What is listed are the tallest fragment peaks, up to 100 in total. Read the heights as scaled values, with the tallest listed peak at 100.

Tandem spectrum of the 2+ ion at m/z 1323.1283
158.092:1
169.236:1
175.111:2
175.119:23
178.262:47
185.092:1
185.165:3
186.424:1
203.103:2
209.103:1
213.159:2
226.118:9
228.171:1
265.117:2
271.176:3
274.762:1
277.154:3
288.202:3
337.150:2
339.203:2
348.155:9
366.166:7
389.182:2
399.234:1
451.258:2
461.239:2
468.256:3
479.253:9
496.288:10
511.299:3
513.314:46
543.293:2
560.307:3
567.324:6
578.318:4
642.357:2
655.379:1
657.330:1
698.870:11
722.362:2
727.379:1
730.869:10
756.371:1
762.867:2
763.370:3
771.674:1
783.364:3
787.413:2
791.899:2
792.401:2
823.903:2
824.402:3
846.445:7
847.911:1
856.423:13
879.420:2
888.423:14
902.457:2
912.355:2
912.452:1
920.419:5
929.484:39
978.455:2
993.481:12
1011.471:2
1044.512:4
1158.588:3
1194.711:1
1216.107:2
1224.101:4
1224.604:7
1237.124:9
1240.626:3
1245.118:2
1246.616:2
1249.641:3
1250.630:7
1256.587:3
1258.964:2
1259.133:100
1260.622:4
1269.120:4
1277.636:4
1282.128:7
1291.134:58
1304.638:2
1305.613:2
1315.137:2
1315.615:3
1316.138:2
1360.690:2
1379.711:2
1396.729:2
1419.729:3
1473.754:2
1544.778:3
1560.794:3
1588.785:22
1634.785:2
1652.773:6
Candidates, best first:
1. TTYLVLDEADRM[Oxidation]LDM[Oxidation]GFEPQIR - 99%
Modifications: oxidation on M12 and oxidation on M15 | Molecular formula: C114H181N29O39S2 | Monoisotopic mass: 2644.2513 Da | Error: -3.5 ppm | Backbone bonds with an ion: 13 of 21 | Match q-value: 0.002 | Protein's organism: Homo sapiens
Fragment assignments: y1-NH3 158.092; y1 175.119; b2-H2O 185.092; b2 203.103; y2-NH3 271.176; y2 288.202; internal-PQI 339.203; b3-H2O 348.155; b3 366.166; y3-NH3 399.234; a4 451.258; b4-H2O 461.239; b4 479.253; y4-NH3 496.288; y4 513.314; b5-H2O 560.307; b5 578.318; y5 642.357; y12-CH4SO++ 730.869; y12++ 762.867; y12++ iso1 763.370; y7 846.445; y15-CH4SO++ 888.423; y15++ 920.419; y8-CH4SO 929.484; y8 993.481; y9-CH4SO 1044.512; a11 1249.641; b11 1277.636; precursor-CH4SO++ 1291.134; b13-CH4SO 1473.754; b14-CH4SO 1588.785; b14-H2O 1634.785; b14 1652.773

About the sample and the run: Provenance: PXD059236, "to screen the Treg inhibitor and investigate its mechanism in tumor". Organism(s): Homo sapiens. Sample details: strain: HEK293T expressing RUNX1-Clu-Myc; genotype: overexpression of RUNX1-Clu-Myc; treatment: MG132 then Lanatoside C; dose: MG132 5 µM; time: MG132 1 h, then Lanatoside C 6 h. The digestion used trypsin. The measurements used Orbitrap Fusion Lumos as the mass spectrometer and HCD for fragmentation.